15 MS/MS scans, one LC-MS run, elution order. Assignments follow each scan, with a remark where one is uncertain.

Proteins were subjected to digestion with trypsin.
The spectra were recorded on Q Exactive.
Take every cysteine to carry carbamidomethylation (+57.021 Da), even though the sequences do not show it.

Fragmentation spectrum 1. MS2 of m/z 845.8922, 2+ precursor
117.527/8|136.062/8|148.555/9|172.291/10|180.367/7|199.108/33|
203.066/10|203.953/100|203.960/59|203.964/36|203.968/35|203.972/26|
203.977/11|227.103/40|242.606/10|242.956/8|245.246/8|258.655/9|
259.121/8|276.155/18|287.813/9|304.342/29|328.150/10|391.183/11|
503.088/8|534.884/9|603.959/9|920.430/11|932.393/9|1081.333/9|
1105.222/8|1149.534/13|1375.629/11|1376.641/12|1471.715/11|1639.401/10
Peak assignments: 276.155 y2 | 391.183 y3 | 920.430 y8 | 1149.534 y10 | 1375.629 y12 | 203.066 b2 | 1376.641 y12+i
ID: DSLPETQSNQTVDEK
Estimated confidence: 90%
Error: +0.3 ppm | Intensity explained: 14%

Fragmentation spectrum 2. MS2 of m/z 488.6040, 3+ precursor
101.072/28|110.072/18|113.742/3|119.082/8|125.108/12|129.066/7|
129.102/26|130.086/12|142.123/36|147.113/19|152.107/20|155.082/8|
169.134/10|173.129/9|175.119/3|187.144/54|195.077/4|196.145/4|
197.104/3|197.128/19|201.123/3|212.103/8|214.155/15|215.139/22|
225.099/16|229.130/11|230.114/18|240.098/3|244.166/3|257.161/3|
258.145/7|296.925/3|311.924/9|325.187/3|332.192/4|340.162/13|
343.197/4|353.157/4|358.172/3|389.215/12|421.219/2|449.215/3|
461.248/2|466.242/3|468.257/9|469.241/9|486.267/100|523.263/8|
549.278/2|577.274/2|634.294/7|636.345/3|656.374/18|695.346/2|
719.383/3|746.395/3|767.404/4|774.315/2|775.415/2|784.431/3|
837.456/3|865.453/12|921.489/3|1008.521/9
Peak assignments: 147.113 y1 | 332.192 y3 | 389.215 y4 | 486.267 y5 | 656.374 y7 | 784.431 y8 | 921.489 y9 | 461.248 y9²⁺ | 1008.521 y10 | 215.139 b2 | 343.197 b3 | 865.453 b8 | 129.102 y1-H2O | 130.086 y1-NH3 | 257.161 y2-H2O | 258.145 y2-NH3 | 469.241 y5-NH3 | 767.404 y8-NH3 | 197.128 b2-H2O | 325.187 b3-H2O | 187.144 a2 | 837.456 a8 | 155.082 int. PG | 173.129 int. IS-CO | 197.104 int. SH-CO | 201.123 int. IS | 212.103 int. PGG | 225.099 int. SH | 230.114 int. TQ | 340.162 int. PGGQ | 353.157 int. SHQ | 466.242 int. QISH | 101.072 imm. Q | 110.072 imm. H
ID: LTQISHQGIPGGQK
Estimated confidence: 99%
Error: +0.6 ppm | Intensity explained: 70%

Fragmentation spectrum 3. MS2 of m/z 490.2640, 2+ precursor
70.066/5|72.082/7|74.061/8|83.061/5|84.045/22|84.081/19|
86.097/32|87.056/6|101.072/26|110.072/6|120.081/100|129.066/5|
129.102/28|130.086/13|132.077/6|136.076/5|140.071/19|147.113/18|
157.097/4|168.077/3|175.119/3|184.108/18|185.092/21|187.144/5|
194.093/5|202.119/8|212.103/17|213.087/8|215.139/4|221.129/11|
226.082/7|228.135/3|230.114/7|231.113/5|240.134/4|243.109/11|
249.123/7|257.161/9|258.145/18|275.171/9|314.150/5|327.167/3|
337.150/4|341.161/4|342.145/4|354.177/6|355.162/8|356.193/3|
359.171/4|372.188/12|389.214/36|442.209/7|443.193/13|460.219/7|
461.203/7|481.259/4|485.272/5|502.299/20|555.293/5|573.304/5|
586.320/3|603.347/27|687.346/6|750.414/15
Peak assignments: 147.113 y1 | 275.171 y2 | 389.214 y3 | 502.299 y4 | 603.347 y5 | 750.414 y6 | 230.114 b2 | 129.102 y1-H2O | 130.086 y1-NH3 | 257.161 y2-H2O | 258.145 y2-NH3 | 372.188 y3-NH3 | 485.272 y4-NH3 | 586.320 y5-NH3 | 212.103 b2-H2O | 213.087 b2-NH3 | 359.171 b3-H2O | 460.219 b4-H2O | 461.203 b4-NH3 | 573.304 b5-H2O | 687.346 b6-H2O | 101.072 a1 | 202.119 a2 | 481.259 prec-H2O²⁺ | 187.144 int. TI-CO | 215.139 int. TI | 221.129 int. TF-CO | 228.135 int. IN | 231.113 int. TF-H2O | 243.109 int. NQ | 249.123 int. TF | 356.193 int. INQ | 74.061 imm. T | 84.045 imm. Q-NH3 | 84.081 imm. K-NH3 | 86.097 imm. L/I | 87.056 imm. N | 120.081 imm. F
ID: QTFTINQK
Estimated confidence: 99%
Error: +0.0 ppm | Intensity explained: 75%

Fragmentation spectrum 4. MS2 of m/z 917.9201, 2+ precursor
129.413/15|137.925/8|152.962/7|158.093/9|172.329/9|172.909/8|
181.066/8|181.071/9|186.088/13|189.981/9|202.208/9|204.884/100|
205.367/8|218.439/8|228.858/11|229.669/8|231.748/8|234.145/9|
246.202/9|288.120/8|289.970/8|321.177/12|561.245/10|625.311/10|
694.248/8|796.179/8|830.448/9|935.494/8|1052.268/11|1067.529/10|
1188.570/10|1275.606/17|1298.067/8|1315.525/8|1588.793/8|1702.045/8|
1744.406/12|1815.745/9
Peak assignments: 234.145 y2 | 321.177 y3 | 1188.570 y12 | 1275.606 y13 | 186.088 b2 | 158.093 a2
ID: NASSEASGGPEEGELVSSK
Estimated confidence: 90%
Error: +1.5 ppm | Intensity explained: 16%

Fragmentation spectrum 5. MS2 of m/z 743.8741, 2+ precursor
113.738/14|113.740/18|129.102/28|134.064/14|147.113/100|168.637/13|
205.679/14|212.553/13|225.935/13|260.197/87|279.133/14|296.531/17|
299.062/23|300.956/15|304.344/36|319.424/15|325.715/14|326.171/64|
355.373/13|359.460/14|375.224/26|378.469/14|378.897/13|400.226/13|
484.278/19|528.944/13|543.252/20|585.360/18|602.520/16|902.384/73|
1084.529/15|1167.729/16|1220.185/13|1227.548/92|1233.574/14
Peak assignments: 147.113 y1 | 260.197 y2 | 375.224 y3 | 585.360 y5 | 1233.574 y11 | 543.252 b5 | 902.384 b8 | 1227.548 b11 | 129.102 y1-H2O | 326.171 int. PID
ID: RPSSDTEEPIDLK
Estimated confidence: 99%
Error: +1.7 ppm | Intensity explained: 57%

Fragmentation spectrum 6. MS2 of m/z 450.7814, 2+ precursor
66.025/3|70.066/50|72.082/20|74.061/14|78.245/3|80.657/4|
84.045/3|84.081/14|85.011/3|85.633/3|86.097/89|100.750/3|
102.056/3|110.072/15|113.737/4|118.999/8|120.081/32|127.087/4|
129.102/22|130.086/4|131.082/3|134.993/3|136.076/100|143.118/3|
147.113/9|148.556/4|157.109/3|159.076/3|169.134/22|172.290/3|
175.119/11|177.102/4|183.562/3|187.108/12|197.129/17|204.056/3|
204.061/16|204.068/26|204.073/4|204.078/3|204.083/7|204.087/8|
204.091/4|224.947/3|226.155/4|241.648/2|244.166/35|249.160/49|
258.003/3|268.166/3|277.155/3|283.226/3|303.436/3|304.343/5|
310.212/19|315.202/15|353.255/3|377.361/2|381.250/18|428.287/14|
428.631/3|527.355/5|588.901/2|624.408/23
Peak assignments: 147.113 y1 | 244.166 y2 | 315.202 y3 | 428.287 y4 | 527.355 y5 | 624.408 y6 | 277.155 b2 | 129.102 y1-H2O | 130.086 y1-NH3 | 226.155 y2-H2O | 249.160 a2 | 169.134 int. PV-CO | 197.129 int. PV | 310.212 int. PVL | 381.250 int. PVLA | 70.066 imm. P | 72.082 imm. V | 84.081 imm. K-NH3 | 86.097 imm. L/I | 136.076 imm. Y
ID: LYPVLAPK
Estimated confidence: 99%
Error: +0.2 ppm | Intensity explained: 68%

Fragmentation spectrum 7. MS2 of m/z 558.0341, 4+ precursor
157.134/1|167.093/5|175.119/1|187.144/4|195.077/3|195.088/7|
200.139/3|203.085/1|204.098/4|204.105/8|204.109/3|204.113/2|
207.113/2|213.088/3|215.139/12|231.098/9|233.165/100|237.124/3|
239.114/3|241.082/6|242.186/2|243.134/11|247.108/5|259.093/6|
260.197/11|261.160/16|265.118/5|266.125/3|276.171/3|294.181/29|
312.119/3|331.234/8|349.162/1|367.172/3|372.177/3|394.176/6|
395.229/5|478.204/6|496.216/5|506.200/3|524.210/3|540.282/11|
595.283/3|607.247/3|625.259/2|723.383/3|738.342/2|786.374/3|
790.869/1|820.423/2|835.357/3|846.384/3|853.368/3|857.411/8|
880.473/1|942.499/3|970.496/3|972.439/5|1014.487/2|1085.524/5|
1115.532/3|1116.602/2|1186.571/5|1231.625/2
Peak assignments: 260.197 y2 | 331.234 y3 | 1116.602 y11 | 1231.625 y12 | 723.383 y14²⁺ | 820.423 y16²⁺ | 261.160 b2 | 242.186 y2-H2O | 233.165 a2 | 266.125 int. AGH | 367.172 int. AGHT | 372.177 int. LEE
ID: FLEEAGHTIDGGTRGEVEAIK
Estimated confidence: 90%
Error: -0.0 ppm | Intensity explained: 39%

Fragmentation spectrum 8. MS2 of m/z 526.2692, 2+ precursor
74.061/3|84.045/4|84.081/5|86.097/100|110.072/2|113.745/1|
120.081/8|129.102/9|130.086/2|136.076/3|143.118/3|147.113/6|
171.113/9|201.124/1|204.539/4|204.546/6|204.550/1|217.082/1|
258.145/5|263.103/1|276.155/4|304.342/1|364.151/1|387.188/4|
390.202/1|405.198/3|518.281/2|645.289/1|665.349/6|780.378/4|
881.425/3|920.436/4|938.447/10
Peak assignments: 147.113 y1 | 276.155 y2 | 405.198 y3 | 518.281 y4 | 665.349 y5 | 780.378 y6 | 881.425 y7 | 938.447 y8 | 171.113 b2 | 387.188 b4 | 129.102 y1-H2O | 130.086 y1-NH3 | 258.145 y2-H2O | 920.436 y8-H2O | 143.118 a2 | 217.082 int. TD | 263.103 int. DF | 364.151 int. TDF | 390.202 int. FLE | 74.061 imm. T | 84.045 imm. E-H2O | 84.081 imm. K-NH3 | 86.097 imm. L/I | 120.081 imm. F
ID: IGTDFLEEK
Estimated confidence: 99%
Error: +0.5 ppm | Intensity explained: 90%

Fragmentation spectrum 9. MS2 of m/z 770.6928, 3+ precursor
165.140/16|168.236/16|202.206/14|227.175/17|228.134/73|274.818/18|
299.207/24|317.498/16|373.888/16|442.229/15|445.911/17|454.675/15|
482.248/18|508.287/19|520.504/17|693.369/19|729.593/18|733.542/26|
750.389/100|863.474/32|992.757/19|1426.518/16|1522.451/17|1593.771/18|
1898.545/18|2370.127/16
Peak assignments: 508.287 y4 | 693.369 y6 | 750.389 y7 | 863.474 y8 | 228.134 b3 | 442.229 b5
ID: VGAVDMDNQM(ox)NQQLGGQYGIR
Estimated confidence: 60%
Close rivals: VGAVDM(ox)DNQMNQQLGGQYGIR [25%]
The fragments leave the site open.

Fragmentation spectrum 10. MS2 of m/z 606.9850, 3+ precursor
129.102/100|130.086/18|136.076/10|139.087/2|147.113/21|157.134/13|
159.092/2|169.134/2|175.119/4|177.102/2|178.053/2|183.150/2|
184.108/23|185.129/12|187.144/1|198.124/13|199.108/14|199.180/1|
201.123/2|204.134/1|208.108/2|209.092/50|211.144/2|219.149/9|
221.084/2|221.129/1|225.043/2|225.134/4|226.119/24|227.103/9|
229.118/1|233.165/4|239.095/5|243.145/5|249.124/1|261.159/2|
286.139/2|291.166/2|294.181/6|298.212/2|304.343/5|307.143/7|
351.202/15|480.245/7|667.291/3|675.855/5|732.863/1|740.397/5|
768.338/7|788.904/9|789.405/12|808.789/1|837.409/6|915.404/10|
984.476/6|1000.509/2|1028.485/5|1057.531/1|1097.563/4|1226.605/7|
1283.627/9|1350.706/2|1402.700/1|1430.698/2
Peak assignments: 147.113 y1 | 294.181 y2 | 351.202 y3 | 480.245 y4 | 740.397 y6 | 984.476 y8 | 1350.706 y11 | 675.855 y11²⁺ | 788.904 y13²⁺ | 243.145 b2 | 1226.605 b10 | 129.102 y1-H2O | 130.086 y1-NH3 | 837.409 y7-H2O | 225.134 b2-H2O | 226.119 b2-NH3 | 789.405 y13²⁺+i
ID: NKPEPIREDFIEGFK
Estimated confidence: 99%
Error: +1.1 ppm | Intensity explained: 49%

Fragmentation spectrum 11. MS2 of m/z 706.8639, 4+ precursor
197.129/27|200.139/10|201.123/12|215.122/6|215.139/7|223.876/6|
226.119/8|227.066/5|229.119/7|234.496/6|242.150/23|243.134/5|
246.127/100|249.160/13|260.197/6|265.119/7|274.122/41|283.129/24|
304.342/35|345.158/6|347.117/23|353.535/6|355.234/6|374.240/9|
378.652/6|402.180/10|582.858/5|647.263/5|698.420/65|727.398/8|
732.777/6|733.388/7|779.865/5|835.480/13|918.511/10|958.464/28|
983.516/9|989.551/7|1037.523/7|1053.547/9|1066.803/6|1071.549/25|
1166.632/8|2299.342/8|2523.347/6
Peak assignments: 260.197 y2 | 374.240 y3 | 698.420 y6 | 835.480 y7 | 1053.547 y9 | 1166.632 y10 | 274.122 b2 | 345.158 b3 | 958.464 b9 | 1071.549 b10 | 918.511 y8-CH4SO | 989.551 y9-CH4SO | 246.127 a2 | 200.139 int. AK | 215.139 int. EL-CO | 226.119 int. PQ | 242.150 int. IQ | 243.134 int. EL | 347.117 int. WC | 355.234 int. IQL | 402.180 int. CIQ
ID: CIAKPTGTELWCIQLAM(ox)HPQVNLK
Estimated confidence: 90%
Error: +1.1 ppm | Intensity explained: 64%

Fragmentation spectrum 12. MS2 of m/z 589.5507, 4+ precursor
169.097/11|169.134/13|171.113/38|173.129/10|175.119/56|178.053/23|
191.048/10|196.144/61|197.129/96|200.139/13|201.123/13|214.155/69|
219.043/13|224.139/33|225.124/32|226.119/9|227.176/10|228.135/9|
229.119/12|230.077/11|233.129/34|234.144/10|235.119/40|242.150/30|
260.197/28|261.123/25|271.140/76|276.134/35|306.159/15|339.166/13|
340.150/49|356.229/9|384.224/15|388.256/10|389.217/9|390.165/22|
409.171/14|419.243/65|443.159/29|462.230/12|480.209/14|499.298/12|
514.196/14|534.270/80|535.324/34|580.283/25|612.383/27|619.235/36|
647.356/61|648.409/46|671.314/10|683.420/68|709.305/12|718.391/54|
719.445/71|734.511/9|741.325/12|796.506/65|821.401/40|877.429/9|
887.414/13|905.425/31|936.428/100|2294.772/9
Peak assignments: 260.197 y2 | 388.256 y3 | 535.324 y4 | 648.409 y5 | 719.445 y6 | 235.119 b2 | 709.305 b6 | 905.425 b8 | 887.414 b8-H2O | 877.429 a8
ID: HPSYSHPVPYENDIALFQLK
Estimated confidence: 90%
Error: +1.8 ppm | Intensity explained: 15%

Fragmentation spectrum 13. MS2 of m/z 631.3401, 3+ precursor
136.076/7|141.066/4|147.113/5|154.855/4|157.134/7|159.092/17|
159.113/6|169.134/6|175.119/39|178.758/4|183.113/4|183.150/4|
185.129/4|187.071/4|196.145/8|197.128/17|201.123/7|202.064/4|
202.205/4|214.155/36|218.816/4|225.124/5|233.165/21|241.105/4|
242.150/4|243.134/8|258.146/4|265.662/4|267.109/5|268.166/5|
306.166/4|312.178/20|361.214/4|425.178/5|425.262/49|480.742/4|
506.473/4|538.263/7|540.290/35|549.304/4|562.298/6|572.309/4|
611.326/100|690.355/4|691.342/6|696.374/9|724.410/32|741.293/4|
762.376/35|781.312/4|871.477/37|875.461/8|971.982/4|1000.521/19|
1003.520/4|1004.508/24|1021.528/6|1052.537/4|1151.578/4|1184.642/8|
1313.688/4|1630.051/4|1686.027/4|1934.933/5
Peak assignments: 175.119 y1 | 312.178 y2 | 425.262 y3 | 540.290 y4 | 611.326 y5 | 306.166 y5²⁺ | 724.410 y6 | 871.477 y7 | 1000.521 y8 | 1184.642 y10 | 1313.688 y11 | 242.150 b2 | 1021.528 b9 | 225.124 b2-NH3 | 562.298 b5-NH3 | 690.355 b6-H2O | 691.342 b6-NH3 | 762.376 b7-NH3 | 875.461 b8-NH3 | 1003.520 b9-H2O | 1004.508 b9-NH3 | 1151.578 b10-NH3 | 214.155 a2 | 157.134 int. AL-CO | 183.113 int. LS-H2O | 185.129 int. AL | 187.071 int. AD | 201.123 int. LS | 243.134 int. LE | 267.109 int. HE | 425.178 int. SHEA
ID: QILSHEALEFLADLHR
Estimated confidence: 99%
Error: +1.7 ppm | Intensity explained: 73%

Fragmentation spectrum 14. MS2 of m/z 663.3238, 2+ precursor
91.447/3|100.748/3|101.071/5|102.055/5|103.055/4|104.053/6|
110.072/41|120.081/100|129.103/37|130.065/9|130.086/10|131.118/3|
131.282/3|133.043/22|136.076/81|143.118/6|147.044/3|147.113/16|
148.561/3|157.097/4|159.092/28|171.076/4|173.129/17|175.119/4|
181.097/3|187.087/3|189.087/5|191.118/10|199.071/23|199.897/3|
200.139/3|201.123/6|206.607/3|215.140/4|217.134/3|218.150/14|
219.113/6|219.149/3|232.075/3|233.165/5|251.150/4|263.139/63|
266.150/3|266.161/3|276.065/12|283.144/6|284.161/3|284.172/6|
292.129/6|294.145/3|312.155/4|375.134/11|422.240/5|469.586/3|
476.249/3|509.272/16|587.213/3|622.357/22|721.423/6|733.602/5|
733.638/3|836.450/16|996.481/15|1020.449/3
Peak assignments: 147.113 y1 | 218.150 y2 | 422.240 y4 | 509.272 y5 | 622.357 y6 | 721.423 y7 | 836.450 y8 | 996.481 y9 | 129.103 y1-H2O | 130.086 y1-NH3 | 200.139 y2-H2O | 201.123 y2-NH3 | 199.071 b2-H2O | 312.155 b3-H2O | 587.213 b5-H2O | 102.055 a1 | 189.087 a2 | 292.129 int. SGF | 375.134 int. CDV | 120.081 imm. F | 133.043 imm. C(cam)
ID: ESLCDVISGFAK
Estimated confidence: 99%
Error: -0.2 ppm | Intensity explained: 47%

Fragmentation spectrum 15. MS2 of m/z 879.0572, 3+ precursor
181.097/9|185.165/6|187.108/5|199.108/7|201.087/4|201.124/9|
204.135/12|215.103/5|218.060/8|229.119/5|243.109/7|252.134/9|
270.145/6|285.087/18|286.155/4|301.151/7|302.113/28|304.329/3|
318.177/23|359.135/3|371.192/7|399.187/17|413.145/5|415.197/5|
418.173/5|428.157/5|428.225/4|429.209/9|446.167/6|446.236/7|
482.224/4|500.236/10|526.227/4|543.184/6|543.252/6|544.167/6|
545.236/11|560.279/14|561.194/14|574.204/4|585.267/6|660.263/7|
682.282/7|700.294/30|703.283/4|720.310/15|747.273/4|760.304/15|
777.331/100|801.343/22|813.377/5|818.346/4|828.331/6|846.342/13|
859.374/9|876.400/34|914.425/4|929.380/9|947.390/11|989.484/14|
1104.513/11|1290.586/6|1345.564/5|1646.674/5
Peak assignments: 204.135 y2 | 318.177 y3 | 446.236 y4 | 560.279 y5 | 720.310 y6 | 777.331 y7 | 876.400 y8 | 989.484 y9 | 1104.513 y10 | 1290.586 y11 | 302.113 b2 | 446.167 b4 | 561.194 b5 | 747.273 b6 | 846.342 b7 | 947.390 b8 | 1345.564 b12 | 1646.674 b14 | 187.108 y2-NH3 | 301.151 y3-NH3 | 428.225 y4-H2O | 429.209 y4-NH3 | 543.252 y5-NH3 | 703.283 y6-NH3 | 760.304 y7-NH3 | 859.374 y8-NH3 | 428.157 b4-H2O | 543.184 b5-H2O | 828.331 b7-H2O | 929.380 b8-H2O | 418.173 a4 | 818.346 a7 | 181.097 int. TP-H2O | 199.108 int. TP | 201.087 int. AE | 201.124 int. VT | 218.060 int. GC | 229.119 int. DL | 243.109 int. NQ | 252.134 int. PTA-H2O | 270.145 int. PTA | 286.155 int. WV | 359.135 int. GDW | 371.192 int. TPTA | 399.187 int. PTAE | 415.197 int. WDL | 585.267 int. PTAEW | 700.294 int. PTAEWD
ID: WDSGDWVTPTAEWDLVGCNQNGK
Estimated confidence: 98%
Error: +2.0 ppm | Intensity explained: 82%